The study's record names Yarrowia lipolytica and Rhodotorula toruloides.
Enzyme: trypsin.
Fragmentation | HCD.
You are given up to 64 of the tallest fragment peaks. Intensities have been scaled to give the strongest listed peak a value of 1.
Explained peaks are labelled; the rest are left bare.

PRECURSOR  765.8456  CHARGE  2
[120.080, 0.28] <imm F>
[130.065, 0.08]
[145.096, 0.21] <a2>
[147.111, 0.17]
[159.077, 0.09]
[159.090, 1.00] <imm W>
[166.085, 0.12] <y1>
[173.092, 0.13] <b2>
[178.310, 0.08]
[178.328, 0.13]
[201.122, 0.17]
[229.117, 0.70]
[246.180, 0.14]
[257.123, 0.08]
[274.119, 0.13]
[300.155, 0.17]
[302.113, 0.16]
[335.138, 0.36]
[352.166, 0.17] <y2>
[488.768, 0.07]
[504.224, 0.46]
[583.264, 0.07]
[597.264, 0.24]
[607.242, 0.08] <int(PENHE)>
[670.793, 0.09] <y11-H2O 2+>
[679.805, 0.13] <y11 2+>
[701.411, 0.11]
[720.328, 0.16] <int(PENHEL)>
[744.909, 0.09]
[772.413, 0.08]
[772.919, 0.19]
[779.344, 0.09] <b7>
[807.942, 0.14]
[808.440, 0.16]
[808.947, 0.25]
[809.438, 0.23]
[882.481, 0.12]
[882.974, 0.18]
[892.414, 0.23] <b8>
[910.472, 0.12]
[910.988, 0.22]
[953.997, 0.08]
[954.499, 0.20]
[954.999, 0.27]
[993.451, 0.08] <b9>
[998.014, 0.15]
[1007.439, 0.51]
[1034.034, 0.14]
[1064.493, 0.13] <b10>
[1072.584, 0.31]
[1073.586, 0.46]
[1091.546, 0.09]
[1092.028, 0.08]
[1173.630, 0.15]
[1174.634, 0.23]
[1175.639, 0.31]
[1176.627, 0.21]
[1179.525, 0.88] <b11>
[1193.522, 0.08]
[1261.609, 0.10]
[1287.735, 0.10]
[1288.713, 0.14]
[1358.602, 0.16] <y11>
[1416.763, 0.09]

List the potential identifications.
TAPENHELTADWF
Posterior probability: 0.99

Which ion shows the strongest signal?
m/z 159.090 = imm W; the immonium ion of tryptophan.

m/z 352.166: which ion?
What appears at m/z 352.166 is y2, namely the last 2 residues (WF), charge 1+.